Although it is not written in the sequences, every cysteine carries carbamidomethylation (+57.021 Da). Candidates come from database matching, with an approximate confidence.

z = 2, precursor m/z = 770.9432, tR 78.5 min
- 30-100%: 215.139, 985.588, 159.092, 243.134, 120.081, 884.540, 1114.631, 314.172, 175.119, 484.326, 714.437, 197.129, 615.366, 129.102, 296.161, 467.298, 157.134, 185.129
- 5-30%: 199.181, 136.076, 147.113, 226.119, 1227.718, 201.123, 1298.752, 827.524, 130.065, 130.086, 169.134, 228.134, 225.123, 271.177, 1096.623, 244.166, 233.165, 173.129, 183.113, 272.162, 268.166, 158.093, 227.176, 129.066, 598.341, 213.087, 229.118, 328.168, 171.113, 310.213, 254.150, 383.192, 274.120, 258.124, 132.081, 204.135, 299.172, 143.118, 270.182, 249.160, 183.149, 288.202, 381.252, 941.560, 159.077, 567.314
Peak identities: y1 at 175.119; y2 at 288.202; y4 at 484.326; y5 at 615.366; y6 at 714.437; y7 at 827.524; y8 at 884.540; y9 at 985.588; y10 at 1114.631; y11 at 1227.718; y12 at 1298.752; b2 at 243.134; b3 at 314.172; y1-17 at 158.093; y2-17 at 271.177; y4-17 at 467.298; y5-17 at 598.341; y10-18 at 1096.623; b2-18 at 225.123; b3-18 at 296.161; a2 at 215.139; GL-28 internal at 143.118; IA-28 internal at 157.134; TG internal at 159.077; PV-28 internal at 169.134; GL internal at 171.113; IA internal at 185.129; PV internal at 197.129; TGL-18 internal at 254.150; GLV internal at 270.182; TGL internal at 272.162; PVI internal at 310.213; VMP internal at 328.168
Proposed sequence: EIALETGLVMPVIR, high
Share of listed intensity explained: 66%
Cleavages seen: 11 of 13
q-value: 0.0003
From protein: Flagellar biosynthesis protein FlhA (flhA, Q73RN3)
Location: 390-403
Organism: Treponema denticola
Neutral mass: 1539.872 Da

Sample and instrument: Taxon: Treponema denticola ATCC 35405. SDS-PAGE for 6 min, in-gel trypsin digestion, Orbitrap (Q Exactive) LC-MS/MS, label-free quantification with MaxQuant. Sample details: strain: ATCC 35405. The peptides come from proteins digested with trypsin. The instrument in this experiment was Q Exactive; ions were fragmented by HCD.